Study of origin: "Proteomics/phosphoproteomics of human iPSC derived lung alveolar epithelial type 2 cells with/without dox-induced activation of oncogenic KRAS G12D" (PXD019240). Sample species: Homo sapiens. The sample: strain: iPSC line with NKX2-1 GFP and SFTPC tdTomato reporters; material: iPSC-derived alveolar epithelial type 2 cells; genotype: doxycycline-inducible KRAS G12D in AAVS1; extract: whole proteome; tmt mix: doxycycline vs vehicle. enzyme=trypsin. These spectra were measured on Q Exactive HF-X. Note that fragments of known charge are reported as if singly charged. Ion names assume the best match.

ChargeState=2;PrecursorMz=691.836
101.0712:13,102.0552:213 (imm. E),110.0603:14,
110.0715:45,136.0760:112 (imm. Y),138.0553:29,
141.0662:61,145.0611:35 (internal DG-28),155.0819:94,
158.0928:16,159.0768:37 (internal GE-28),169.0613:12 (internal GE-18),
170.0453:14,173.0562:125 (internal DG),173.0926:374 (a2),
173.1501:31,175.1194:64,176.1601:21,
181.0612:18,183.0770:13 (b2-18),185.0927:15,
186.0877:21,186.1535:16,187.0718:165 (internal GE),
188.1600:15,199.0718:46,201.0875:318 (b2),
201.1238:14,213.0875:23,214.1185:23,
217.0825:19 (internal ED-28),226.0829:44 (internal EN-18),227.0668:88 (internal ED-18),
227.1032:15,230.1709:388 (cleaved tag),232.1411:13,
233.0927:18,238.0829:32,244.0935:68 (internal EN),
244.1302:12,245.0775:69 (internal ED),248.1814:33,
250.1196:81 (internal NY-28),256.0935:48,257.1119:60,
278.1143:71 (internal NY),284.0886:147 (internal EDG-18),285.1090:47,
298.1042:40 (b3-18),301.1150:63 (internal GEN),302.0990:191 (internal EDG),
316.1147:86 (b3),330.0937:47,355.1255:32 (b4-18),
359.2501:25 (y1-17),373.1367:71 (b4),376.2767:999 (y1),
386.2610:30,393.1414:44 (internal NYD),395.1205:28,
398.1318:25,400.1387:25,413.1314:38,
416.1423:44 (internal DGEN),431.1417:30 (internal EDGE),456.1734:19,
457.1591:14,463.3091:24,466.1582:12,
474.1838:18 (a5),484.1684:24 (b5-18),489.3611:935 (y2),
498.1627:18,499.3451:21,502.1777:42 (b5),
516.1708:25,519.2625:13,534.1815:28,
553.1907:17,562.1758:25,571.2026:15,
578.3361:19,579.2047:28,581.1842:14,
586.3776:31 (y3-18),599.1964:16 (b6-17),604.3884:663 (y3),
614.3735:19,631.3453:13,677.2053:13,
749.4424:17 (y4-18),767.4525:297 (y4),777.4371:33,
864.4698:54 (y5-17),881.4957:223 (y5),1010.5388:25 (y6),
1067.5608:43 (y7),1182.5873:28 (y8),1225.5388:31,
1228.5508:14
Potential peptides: {"AEDGENYDIK[TMT6plex]": "99%"}
PTMs: a TMT 6/10/11-plex tag on K10; Calculated monoisotopic mass: 1381.6564 Da; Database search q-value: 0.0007; Organism: Homo sapiens; Neutral mass: 1381.657 Da